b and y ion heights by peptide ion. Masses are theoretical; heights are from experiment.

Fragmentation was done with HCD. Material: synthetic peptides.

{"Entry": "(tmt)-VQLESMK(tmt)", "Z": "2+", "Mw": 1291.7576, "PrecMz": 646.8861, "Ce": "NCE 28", "mz_values": [329.239, 376.276, 457.297, 507.316, 570.381, 594.348, 699.424, 723.391, 786.456, 836.475, 917.496, 964.534], "intensity_values": [9999, 3899, 4499, 900, 2800, 4799, 4599, 4199, 1000, 3401, 800, 6601], "annotation": ["b1+", "y1+", "b2+", "y2+", "b3+", "y3+", "b4+", "y4+", "b5+", "y5+", "b6+", "y6+"]}

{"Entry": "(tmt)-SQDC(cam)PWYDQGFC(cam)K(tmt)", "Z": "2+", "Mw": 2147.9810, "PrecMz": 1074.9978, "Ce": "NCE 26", "mz_values": [376.276, 560.288, 720.318, 740.396, 868.455, 983.482, 1281.541, 1429.677, 1589.708], "intensity_values": [1428, 9999, 2856, 1428, 5712, 1428, 2856, 1428, 1428], "annotation": ["y1+", "b3+", "b4+", "y4+", "y5+", "y6+", "b8+", "y9+", "y10+"]}

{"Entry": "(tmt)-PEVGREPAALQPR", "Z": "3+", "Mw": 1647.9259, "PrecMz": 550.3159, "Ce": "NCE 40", "mz_values": [175.119, 272.172, 376.724, 384.732, 400.230, 441.246, 449.253, 456.266, 497.780, 513.314, 519.296, 533.298, 547.807, 555.334, 568.817, 584.352, 597.341, 612.355, 625.359, 655.389, 661.862, 689.388, 752.441, 881.484, 897.499, 1037.585, 1065.589, 1094.607, 1136.626, 1193.675, 1249.710], "intensity_values": [2700, 2600, 700, 3401, 1000, 300, 1300, 4199, 300, 1600, 1200, 1800, 500, 3401, 4799, 2800, 2800, 1899, 2199, 2700, 600, 1800, 9999, 3200, 100, 200, 400, 400, 600, 300, 400], "annotation": ["y1+", "y2+", "y7++", "b5++", "y3+", "y8++", "b6++", "b2+", "b7++", "y4+", "y9++", "b8++", "y10++", "b3+", "b9++", "y5+", "y11++", "b4+", "b10++", "y6+", "y12++", "b11++", "y7+", "y8+", "b6+", "y9+", "b8+", "y10+", "b9+", "y11+", "b10+"]}

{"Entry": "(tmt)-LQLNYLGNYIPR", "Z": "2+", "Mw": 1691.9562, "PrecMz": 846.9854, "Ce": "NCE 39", "mz_values": [175.119, 272.172, 343.254, 385.256, 471.313, 548.319, 584.397, 662.362, 698.440, 719.383, 832.468, 861.503, 974.587, 995.531, 1031.609, 1109.574, 1145.652, 1222.658, 1308.715, 1350.716, 1421.799], "intensity_values": [2632, 7104, 9735, 1316, 9999, 1316, 3156, 526, 6576, 2632, 2106, 6840, 2895, 1842, 1842, 3684, 4472, 4211, 2368, 4736, 1053], "annotation": ["y1+", "y2+", "b1+", "y3+", "b2+", "y4+", "b3+", "y5+", "b4+", "y6+", "y7+", "b5+", "b6+", "y8+", "b7+", "y9+", "b8+", "y10+", "b9+", "y11+", "b10+"]}

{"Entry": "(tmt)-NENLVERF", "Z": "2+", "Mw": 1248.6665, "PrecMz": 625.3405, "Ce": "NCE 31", "mz_values": [166.086, 322.187, 344.213, 451.230, 473.256, 542.801, 550.298, 587.299, 663.382, 700.383, 777.425, 799.451, 906.468, 928.494], "intensity_values": [1100, 4699, 1600, 700, 3501, 9501, 1000, 5400, 800, 9999, 3601, 7201, 2099, 7099], "annotation": ["y1+", "y2+", "b1+", "y3+", "b2+", "b7++", "y4+", "b3+", "y5+", "b4+", "y6+", "b5+", "y7+", "b6+"]}

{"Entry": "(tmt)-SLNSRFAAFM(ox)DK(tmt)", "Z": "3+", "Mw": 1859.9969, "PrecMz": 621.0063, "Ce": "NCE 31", "mz_values": [376.276, 394.235, 491.303, 743.372], "intensity_values": [9999, 3332, 3332, 6664], "annotation": ["y1+", "b5++", "y2+", "b11++"]}

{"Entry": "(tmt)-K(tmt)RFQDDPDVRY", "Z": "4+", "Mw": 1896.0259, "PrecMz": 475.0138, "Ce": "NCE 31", "mz_values": [182.081, 248.515, 325.169, 340.224, 378.566, 416.908, 437.251, 445.802, 449.259, 487.601, 520.624, 552.278, 567.345, 624.859, 649.330, 730.899, 764.357], "intensity_values": [200, 100, 300, 200, 1999, 9999, 5200, 400, 300, 7797, 100, 500, 300, 1000, 2900, 700, 300], "annotation": ["y1+", "b2+++", "y5++", "b4+++", "b5+++", "b6+++", "y3+", "b3++", "b7+++", "b8+++", "b9+++", "y4+", "b5++", "b6++", "y5+", "b8++", "y6+"]}

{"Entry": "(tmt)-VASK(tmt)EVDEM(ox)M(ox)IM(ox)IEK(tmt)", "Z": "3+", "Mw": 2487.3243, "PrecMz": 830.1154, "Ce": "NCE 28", "mz_values": [329.239, 376.276, 487.308, 505.318, 536.842, 594.355, 618.402, 658.877, 732.394, 765.438, 805.912, 862.454], "intensity_values": [1000, 3000, 1999, 1999, 1000, 9999, 1999, 1999, 1999, 1999, 1999, 1999], "annotation": ["b1+", "y1+", "b3+", "y2+", "b6++", "b7++", "y3+", "b8++", "b9++", "y4+", "b10++", "b11++"]}

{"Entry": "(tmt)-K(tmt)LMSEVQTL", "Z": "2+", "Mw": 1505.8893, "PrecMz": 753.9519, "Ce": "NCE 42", "mz_values": [132.102, 233.150, 459.796, 524.317, 573.852, 587.428, 637.881, 700.512, 831.553, 918.585, 1047.627, 1146.696], "intensity_values": [1200, 1100, 3000, 9999, 1600, 1700, 800, 700, 600, 500, 1400, 300], "annotation": ["y1+", "y2+", "b4++", "b5++", "b6++", "b1+", "b7++", "b2+", "b3+", "b4+", "b5+", "b6+"]}

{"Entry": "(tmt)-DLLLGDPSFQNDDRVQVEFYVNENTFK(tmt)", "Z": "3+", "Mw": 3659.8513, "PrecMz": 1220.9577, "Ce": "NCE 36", "mz_values": [345.197, 376.276, 458.281, 523.344, 571.365, 624.392, 684.449, 738.435, 741.471, 856.498, 867.477, 908.457, 953.551, 981.520, 1001.533, 1022.021, 1040.583, 1059.047, 1071.555, 1080.589, 1116.560, 1136.076, 1173.582, 1187.651, 1209.611, 1237.611, 1243.652, 1291.142, 1315.710, 1340.676, 1390.720, 1403.188, 1460.701, 1489.212, 1519.763, 1544.779, 1545.754, 1618.831, 1658.838, 1659.806, 1746.890, 1845.958], "intensity_values": [3798, 2300, 3798, 1300, 4799, 900, 2500, 1200, 900, 9999, 500, 200, 100, 1400, 1800, 200, 300, 1800, 200, 600, 200, 400, 100, 200, 400, 100, 500, 300, 200, 100, 500, 3501, 100, 300, 400, 300, 500, 100, 100, 300, 100, 100], "annotation": ["b1+", "y1+", "b2+", "y2+", "b3+", "y3+", "b4+", "y4+", "b5+", "b6+", "y5+", "b14++", "b7+", "y6+", "y14++", "b16++", "b8+", "y15++", "b17++", "y7+", "y16++", "b18++", "y17++", "b9+", "b19++", "y18++", "y8+", "b20++", "b10+", "b21++", "y9+", "y21++", "y22++", "y23++", "y10+", "b12+", "y24++", "y11+", "y26++", "b13+", "y12+", "y13+"]}

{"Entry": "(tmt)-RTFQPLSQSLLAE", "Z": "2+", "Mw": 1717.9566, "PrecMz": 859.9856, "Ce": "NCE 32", "mz_values": [148.060, 219.098, 332.182, 386.271, 486.795, 530.311, 594.340, 634.387, 637.856, 694.398, 750.940, 762.446, 786.459, 859.499, 860.472, 957.525, 972.583, 1059.615, 1187.673, 1274.705, 1387.790, 1500.874], "intensity_values": [700, 1300, 400, 300, 700, 500, 2400, 300, 9799, 9999, 7997, 1800, 3601, 1600, 8900, 300, 600, 400, 400, 600, 800, 200], "annotation": ["y1+", "y2+", "y3+", "b1+", "b6++", "b7++", "b8++", "b3+", "b9++", "b10++", "b11++", "b4+", "b12++", "b5+", "y8+", "y9+", "b6+", "b7+", "b8+", "b9+", "b10+", "b11+"]}